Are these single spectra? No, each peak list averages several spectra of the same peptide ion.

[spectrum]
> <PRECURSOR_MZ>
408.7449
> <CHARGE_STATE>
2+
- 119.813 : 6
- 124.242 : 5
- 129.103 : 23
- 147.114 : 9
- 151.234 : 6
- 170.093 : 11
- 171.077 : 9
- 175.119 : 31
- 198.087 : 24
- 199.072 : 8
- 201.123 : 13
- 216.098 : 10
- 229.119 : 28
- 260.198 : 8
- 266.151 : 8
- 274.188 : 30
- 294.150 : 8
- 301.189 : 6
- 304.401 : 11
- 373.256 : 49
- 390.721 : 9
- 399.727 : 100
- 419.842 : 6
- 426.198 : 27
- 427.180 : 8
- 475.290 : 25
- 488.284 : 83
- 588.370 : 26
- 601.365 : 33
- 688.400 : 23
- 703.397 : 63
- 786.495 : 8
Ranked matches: {"IDLSQLK": "60%", "IDISQLK": "35%"}
Explained peaks, assuming the first: 129.103 = y1-H2O+ | 147.114 = y1+ | 201.123 = a2+ | 229.119 = b2+ | 260.198 = y2+ | 475.290 = y4+ | 588.370 = y5+ | 703.397 = y6+

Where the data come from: The sample originates from Escherichia coli. Tandem mass spectra were obtained by HCD.